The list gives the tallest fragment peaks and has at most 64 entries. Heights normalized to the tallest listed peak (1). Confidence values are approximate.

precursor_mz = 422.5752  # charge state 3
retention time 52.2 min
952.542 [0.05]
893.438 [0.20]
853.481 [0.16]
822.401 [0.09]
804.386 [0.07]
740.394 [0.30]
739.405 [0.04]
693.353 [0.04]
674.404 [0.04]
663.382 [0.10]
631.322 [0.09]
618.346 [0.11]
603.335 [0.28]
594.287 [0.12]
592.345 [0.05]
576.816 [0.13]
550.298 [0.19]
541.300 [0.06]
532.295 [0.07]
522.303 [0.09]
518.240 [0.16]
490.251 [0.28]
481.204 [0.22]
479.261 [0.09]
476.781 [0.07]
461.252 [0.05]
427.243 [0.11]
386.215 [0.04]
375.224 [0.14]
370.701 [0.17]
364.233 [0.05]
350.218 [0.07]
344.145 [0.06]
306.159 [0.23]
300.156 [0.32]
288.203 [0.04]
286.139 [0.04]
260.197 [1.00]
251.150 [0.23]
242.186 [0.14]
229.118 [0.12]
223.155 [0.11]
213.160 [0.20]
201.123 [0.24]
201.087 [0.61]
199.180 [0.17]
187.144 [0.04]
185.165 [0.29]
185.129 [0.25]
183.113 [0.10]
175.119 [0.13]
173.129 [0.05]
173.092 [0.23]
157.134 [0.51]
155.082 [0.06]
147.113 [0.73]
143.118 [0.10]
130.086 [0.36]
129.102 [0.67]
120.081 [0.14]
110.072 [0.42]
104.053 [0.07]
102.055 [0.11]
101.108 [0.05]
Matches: {"IAEVLHIN[+0.9840]DLK": "almost certain"}
Elemental formula: C57H96N14O18 | Calculated monoisotopic mass: 1264.7027 Da | Intensity explained: 78% | Bond coverage: 10 of 10 | Protein match: Large ribosomal subunit protein bL25 (rplY, Q1D293) | Order not fixed by the main ion series: none
Assignments: 101.108 is K immonium, 102.055 is E immonium, 110.072 is H immonium, 129.102 is y1-H2O, 130.086 is y1-NH3, 147.113 is y1, 157.134 is a2, 173.092 is internal AE-CO, 185.129 is b2, 185.165 is internal VL-CO, 201.087 is internal AE, 201.123 is internal EV-CO, 213.160 is internal VL, 223.155 is internal LH-CO, 229.118 is internal EV, 242.186 is y2-H2O, 251.150 is internal LH, 260.197 is y2, 300.156 is internal AEV, 344.145 is internal IN[+0.9840]D, 350.218 is internal VLH, 364.233 is internal LHI, 370.701 is y6²⁺, 375.224 is y3, 427.243 is y7²⁺, 476.781 is y8²⁺, 479.261 is internal EVLH, 481.204 is internal HIN[+0.9840]D, 490.251 is y4, 532.295 is y9-H2O²⁺, 541.300 is y9²⁺, 576.816 is y10²⁺, 603.335 is y5, 663.382 is b6, 740.394 is y6, 853.481 is y7, 952.542 is y8

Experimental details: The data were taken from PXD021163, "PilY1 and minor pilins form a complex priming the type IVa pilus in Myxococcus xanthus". The origin of the sample is Myxococcus xanthus DK 1622. Conditions of this sample: strain: DK1622 derivative. Cleavage enzyme: trypsin. Tandem mass spectra were obtained on Q Exactive.